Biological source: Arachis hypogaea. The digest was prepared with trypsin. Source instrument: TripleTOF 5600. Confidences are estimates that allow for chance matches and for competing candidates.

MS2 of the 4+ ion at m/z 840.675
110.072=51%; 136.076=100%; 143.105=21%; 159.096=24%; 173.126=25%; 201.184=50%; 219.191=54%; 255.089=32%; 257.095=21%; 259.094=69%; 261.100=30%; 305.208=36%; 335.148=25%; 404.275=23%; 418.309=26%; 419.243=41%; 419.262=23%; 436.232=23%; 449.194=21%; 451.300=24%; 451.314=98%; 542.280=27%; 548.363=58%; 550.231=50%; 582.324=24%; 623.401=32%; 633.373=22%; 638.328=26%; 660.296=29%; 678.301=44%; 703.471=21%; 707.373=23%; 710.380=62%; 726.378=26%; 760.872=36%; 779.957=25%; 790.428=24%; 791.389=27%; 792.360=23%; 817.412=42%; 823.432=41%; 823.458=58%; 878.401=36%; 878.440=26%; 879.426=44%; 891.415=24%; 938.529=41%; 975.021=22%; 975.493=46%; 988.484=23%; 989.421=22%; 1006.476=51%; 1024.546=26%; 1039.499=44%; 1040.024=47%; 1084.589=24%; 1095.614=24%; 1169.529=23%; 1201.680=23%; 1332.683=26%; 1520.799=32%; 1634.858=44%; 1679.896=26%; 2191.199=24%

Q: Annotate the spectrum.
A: 110.072 immonium H, 136.076 immonium Y, 335.148 y2, 419.262 b1, 449.194 y3, 550.231 y4, 582.324 b2, 660.296 y5-H2O, 678.301 y5, 710.380 b3, 760.872 b11 2+, 791.389 y6, 817.412 b12 2+, 823.458 b4, 878.401 y7, 1006.476 y8, 1169.529 y9, 1332.683 b9

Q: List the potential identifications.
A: [iTRAQ8plex]-NYQIPFAHGMGLISDELYQSLQTNC[Carbamidomethyl]R [firm]